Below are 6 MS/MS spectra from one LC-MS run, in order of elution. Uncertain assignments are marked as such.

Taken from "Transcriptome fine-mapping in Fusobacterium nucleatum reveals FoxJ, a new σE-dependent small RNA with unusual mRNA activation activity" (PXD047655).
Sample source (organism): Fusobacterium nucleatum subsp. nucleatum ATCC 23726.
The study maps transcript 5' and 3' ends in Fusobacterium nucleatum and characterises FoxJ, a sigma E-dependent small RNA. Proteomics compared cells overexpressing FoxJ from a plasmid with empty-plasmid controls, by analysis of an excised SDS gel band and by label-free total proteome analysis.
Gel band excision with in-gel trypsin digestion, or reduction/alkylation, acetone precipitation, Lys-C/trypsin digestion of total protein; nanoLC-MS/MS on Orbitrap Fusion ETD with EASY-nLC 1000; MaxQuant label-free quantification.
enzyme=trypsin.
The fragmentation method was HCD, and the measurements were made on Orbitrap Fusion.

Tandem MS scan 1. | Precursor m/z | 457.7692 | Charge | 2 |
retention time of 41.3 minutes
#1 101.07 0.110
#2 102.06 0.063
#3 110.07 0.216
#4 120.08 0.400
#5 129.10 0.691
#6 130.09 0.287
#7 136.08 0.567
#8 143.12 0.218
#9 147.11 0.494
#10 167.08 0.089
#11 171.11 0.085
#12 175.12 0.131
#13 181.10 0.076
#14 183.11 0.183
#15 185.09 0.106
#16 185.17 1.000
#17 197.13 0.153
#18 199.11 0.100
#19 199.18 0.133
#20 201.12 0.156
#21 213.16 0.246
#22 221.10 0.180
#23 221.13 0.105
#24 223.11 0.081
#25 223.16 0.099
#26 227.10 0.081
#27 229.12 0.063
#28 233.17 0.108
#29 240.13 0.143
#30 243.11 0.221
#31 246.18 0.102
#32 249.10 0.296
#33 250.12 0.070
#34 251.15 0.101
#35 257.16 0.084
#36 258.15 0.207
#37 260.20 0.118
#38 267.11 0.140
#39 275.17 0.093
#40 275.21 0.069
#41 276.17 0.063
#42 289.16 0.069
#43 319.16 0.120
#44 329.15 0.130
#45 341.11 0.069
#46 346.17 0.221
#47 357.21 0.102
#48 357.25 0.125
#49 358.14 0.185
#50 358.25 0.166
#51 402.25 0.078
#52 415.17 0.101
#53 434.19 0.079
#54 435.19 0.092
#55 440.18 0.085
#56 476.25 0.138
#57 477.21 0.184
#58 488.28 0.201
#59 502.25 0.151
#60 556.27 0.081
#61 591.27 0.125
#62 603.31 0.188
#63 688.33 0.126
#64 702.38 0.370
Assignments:
mz,ion
147.11,y1
246.18,y2
488.28,y4
603.31,y5
702.38,y6
213.16,b2
129.10,y1-H2O
130.09,y1-NH3
357.21,y3-NH3
185.17,a2
329.15,int. VN(+0.98)N
358.14,int. N(+0.98)NQ
101.07,immonium Q
Peptide: LVVN(+0.98)NQVK 95%
Elemental formula: C40H71N11O13
Calculated mass: 913.5233 Da
Protein's organism: Fusobacterium nucleatum

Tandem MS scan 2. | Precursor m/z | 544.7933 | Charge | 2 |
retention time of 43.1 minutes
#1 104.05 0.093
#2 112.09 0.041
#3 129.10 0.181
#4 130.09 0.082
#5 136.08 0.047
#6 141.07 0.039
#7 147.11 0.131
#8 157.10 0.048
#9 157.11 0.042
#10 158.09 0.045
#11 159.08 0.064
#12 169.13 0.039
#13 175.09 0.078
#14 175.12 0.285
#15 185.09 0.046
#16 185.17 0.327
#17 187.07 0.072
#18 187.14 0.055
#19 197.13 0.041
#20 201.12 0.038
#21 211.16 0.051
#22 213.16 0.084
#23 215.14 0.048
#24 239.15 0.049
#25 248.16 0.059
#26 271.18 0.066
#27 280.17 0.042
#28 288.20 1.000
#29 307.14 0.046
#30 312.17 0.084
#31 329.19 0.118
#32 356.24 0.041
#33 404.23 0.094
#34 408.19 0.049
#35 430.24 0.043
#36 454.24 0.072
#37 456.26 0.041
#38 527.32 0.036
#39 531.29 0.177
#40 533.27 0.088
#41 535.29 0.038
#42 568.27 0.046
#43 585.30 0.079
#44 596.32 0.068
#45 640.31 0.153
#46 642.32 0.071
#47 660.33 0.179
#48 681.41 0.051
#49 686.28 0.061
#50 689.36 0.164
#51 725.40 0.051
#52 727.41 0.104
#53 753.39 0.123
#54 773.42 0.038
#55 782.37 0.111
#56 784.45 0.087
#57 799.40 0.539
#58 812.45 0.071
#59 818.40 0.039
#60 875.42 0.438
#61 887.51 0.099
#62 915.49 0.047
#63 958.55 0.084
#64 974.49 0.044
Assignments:
mz,ion
175.12,y1
404.23,y4
533.27,y5
689.36,y7
818.40,y8
875.42,y9
974.49,y10
213.16,b2
157.11,y1-H2O
158.09,y1-NH3
329.19,y3-H2O
185.17,a2
535.29,precursor-H2O++
112.09,immonium R-NH3
Peptide: LVGEGVEGATR selected as M+1 99%
Elemental formula: C45H78N14O17
Calculated mass: 1086.5669 Da
Protein's organism: Fusobacterium nucleatum

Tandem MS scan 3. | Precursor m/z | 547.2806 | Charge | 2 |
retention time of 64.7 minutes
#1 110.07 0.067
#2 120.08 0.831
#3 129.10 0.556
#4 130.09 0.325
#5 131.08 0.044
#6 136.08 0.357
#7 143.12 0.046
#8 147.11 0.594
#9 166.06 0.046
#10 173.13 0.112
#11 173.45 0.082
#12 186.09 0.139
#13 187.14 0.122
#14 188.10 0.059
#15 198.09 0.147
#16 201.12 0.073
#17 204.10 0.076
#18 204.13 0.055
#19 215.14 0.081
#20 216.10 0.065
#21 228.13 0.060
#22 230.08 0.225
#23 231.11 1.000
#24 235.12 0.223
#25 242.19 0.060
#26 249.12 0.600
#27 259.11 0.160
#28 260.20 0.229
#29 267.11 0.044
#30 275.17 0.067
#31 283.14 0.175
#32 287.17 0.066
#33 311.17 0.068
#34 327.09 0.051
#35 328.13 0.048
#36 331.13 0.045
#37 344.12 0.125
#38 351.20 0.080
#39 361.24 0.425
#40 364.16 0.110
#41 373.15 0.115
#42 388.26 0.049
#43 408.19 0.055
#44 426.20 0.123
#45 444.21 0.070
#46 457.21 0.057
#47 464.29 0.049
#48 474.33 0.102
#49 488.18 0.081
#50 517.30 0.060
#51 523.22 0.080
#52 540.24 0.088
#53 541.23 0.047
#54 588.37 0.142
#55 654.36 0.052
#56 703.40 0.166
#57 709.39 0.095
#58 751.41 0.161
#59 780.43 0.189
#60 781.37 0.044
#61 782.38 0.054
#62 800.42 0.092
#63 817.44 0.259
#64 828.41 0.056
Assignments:
mz,ion
147.11,y1
260.20,y2
361.24,y3
474.33,y4
588.37,y5
703.40,y6
817.44,y7
129.10,y1-H2O
130.09,y1-NH3
242.19,y2-H2O
800.42,y7-NH3
259.11,b2-H2O
373.15,b3-H2O
488.18,b4-H2O
249.12,a2
187.14,int. IT-CO
215.14,int. IT
228.13,int. NI
230.08,int. NN(+0.98)
344.12,int. NN(+0.98)N
444.21,int. N(+0.98)NIT
457.21,int. NN(+0.98)NI
120.08,immonium F
Peptide: EFNN(+0.98)NITIK 98%
Elemental formula: C48H76N12O17
Calculated mass: 1092.5451 Da
Protein's organism: Fusobacterium nucleatum

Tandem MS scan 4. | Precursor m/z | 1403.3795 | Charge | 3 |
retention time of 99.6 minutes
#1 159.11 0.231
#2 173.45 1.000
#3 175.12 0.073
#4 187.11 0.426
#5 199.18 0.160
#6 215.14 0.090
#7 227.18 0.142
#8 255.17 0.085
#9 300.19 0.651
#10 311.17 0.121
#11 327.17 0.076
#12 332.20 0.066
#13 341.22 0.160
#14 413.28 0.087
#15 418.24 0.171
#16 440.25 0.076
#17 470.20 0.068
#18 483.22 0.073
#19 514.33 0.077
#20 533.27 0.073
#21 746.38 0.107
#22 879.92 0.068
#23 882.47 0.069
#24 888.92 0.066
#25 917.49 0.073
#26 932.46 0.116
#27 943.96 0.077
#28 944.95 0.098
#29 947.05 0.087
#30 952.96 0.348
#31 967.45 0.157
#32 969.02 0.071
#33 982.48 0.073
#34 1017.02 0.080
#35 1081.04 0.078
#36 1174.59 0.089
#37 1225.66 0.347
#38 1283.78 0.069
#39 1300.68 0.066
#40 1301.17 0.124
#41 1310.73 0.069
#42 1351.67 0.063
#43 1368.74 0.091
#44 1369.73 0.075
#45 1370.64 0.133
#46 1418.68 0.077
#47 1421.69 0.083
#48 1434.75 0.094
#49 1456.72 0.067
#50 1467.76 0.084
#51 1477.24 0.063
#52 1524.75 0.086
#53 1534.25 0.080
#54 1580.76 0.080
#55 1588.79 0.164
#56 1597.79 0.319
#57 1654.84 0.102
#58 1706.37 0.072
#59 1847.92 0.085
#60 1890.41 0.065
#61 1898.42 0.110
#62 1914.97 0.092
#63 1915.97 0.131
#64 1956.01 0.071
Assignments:
mz,ion
418.24,y3
533.27,y4
952.96,y16++
1017.02,y17++
1174.59,y20++
1597.79,y28++
1847.92,y33++
1898.42,y34++
187.11,b2
300.19,b3
413.28,b4
514.33,b5
1418.68,y11-H2O
943.96,y16-H2O++
1588.79,y28-H2O++
1956.01,b19-H2O
1434.75,b28-H2O++
159.11,a2
Peptide: SVIITGNN(+0.98)TIPTSTIMSELTTKPGSVQNYNNLREDRDK 40%; alternatively SVIITGN(+0.98)NTIPTSTIMSELTTKPGSVQNYNNLREDRDK 30%; alternatively SVIITGNNTIPTSTIMSELTTKPGSVQNYNNLREDRDK selected as M+1 10%
Protein's organism: Fusobacterium nucleatum

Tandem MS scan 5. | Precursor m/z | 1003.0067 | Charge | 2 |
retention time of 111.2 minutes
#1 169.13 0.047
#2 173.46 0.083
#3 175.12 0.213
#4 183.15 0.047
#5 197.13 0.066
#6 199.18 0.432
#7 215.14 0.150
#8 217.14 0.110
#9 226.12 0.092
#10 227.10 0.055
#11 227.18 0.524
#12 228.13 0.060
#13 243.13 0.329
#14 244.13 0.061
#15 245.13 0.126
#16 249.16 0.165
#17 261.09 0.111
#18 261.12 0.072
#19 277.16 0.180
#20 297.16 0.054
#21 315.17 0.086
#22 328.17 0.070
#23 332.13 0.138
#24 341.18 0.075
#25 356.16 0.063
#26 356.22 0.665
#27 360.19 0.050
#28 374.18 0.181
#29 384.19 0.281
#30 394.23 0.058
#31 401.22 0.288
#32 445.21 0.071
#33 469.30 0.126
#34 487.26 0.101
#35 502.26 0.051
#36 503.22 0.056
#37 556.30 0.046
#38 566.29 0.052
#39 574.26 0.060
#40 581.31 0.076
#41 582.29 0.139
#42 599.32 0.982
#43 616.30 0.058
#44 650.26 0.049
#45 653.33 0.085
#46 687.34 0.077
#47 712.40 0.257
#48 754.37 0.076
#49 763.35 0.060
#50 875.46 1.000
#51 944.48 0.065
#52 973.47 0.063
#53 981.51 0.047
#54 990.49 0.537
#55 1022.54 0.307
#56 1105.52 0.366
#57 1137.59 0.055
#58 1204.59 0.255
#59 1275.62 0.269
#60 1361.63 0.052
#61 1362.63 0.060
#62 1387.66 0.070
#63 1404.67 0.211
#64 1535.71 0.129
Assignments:
mz,ion
566.29,y5
653.33,y6
754.37,y7
981.51,y9
1137.59,y11
244.13,b3
315.17,b4
277.16,y2-NH3
226.12,b3-H2O
297.16,b4-H2O
Peptide: GSVAYLFEGVNLTSGTNFK selected as M+1 85%
Elemental formula: C91H138N22O29
Calculated mass: 2003.0000 Da
Protein's organism: Fusobacterium nucleatum

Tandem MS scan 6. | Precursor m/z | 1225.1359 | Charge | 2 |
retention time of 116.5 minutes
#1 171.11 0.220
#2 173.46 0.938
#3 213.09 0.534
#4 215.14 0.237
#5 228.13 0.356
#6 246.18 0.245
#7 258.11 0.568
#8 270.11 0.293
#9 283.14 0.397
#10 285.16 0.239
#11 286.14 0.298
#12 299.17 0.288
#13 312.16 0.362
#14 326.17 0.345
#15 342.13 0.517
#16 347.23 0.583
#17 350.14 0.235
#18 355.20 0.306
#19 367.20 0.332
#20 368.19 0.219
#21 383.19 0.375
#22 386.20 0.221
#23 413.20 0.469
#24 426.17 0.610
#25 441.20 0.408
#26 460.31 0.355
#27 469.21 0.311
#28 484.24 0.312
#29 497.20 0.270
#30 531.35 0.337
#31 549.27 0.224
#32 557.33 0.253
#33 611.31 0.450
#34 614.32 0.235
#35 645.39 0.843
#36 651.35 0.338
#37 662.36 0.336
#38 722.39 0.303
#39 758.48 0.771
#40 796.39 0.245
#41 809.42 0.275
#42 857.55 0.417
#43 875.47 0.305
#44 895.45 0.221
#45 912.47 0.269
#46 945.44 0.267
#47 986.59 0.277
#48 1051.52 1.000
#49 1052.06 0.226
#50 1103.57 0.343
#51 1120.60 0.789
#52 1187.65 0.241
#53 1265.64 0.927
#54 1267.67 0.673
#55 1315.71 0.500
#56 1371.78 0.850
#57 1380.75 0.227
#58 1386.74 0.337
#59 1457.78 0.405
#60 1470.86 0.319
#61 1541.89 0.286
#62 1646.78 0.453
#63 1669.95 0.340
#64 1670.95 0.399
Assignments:
mz,ion
347.23,y3
460.31,y4
531.35,y5
645.39,y6
758.48,y7
857.55,y8
986.59,y9
1371.78,y13
1470.86,y14
1541.89,y15
1669.95,y17
258.11,b3
228.13,int. VGA
285.16,int. GVGA
299.17,int. INA
386.20,int. GTNL
1670.95,y17 iso1
Peptide: GAEYSN(+0.98)GVGAAVGTNLEVINALSLK selected as M+1 90%
Elemental formula: C106H174N28O38
Calculated mass: 2447.2544 Da
Protein's organism: Fusobacterium nucleatum